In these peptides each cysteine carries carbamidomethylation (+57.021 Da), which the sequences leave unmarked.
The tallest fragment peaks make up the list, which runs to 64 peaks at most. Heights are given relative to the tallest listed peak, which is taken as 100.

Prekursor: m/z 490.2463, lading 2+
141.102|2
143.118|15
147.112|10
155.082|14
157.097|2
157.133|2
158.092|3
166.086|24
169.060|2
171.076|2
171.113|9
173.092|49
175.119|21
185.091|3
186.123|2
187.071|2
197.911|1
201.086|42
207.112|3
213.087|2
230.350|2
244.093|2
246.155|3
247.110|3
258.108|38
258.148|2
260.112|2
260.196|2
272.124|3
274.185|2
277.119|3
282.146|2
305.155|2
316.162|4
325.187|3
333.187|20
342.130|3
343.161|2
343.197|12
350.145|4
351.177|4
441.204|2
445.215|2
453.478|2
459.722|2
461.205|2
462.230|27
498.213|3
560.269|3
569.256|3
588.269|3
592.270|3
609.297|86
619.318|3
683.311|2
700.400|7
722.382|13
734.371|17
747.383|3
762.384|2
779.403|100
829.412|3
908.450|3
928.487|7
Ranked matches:
- AEGLFESAR (very strong, 99%)
Molecular formula: C42H66N12O15
Theoretical neutral mass: 978.4771 Da
Intensity explained: 72%
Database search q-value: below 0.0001
Source protein: Exodeoxyribonuclease 7 large subunit (xseA, A0A1Z3NCL1)
Residues: 148-156
Neutral mass: 978.478 Da
Peak labels: [(143.118, "int GL-CO"), (158.092, "y1-NH3+"), (169.060, "int EG-H2O"), (171.113, "int GL"), (173.092, "a2+"), (175.119, "y1+"), (187.071, "int EG"), (201.086, "b2+"), (246.155, "y2+"), (258.108, "b3+"), (277.119, "int FE"), (305.155, "y5++"), (316.162, "y3-NH3+"), (333.187, "y3+"), (462.230, "y4+"), (592.270, "y5-NH3+"), (609.297, "y5+"), (722.382, "y6+"), (762.384, "y7-NH3+"), (779.403, "y7+"), (908.450, "y8+")]

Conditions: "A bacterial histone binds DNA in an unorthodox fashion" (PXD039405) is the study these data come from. The sample: organism: Bdellovibrio bacteriovorus; material: cells; extract: whole cell extract; method: Q Exactive, HCD, 120 min gradient. The peptides result from digestion with trypsin. Fragmented using HCD.